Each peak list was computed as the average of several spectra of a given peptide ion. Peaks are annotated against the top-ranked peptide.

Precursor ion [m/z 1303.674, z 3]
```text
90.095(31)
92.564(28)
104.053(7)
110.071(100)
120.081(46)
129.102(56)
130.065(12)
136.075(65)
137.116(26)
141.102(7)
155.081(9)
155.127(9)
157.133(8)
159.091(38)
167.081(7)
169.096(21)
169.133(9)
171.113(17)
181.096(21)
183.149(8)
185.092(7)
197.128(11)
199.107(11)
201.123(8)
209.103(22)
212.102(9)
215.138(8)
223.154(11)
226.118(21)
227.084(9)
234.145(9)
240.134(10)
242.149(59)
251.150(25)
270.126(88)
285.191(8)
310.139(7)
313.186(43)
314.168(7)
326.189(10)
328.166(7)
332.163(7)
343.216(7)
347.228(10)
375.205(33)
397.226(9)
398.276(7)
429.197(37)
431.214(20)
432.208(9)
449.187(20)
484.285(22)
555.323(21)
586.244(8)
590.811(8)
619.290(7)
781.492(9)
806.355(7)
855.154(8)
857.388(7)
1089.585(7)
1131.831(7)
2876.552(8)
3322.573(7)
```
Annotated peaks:
Imm-H	110.071
Imm-Y	136.075
b3	242.149
y1-H2O	129.102
Imm-F	120.081
b4	313.186
Imm-W	159.091
y4	484.285
y5	555.323
y3	347.228
y7	781.492
y2	234.145
a4	285.191
Proposed peptide: AGIALN[Deamidated]DNFVKLVSWYDNETGYSNKVLDLIAHISK (less likely) / AGIALNDN[Deamidated]FVKLVSWYDNETGYSNKVLDLIAHISK (less likely) / AGIALNDNFVKLVSWYDN[Deamidated]ETGYSNKVLDLIAHISK (less likely) / AGIALNDNFVKLVSWYDNETGYSN[Deamidated]KVLDLIAHISK (less likely)
The site of the modification is ambiguous.

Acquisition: Organism(s): Escherichia coli. The data were collected using HCD fragmentation.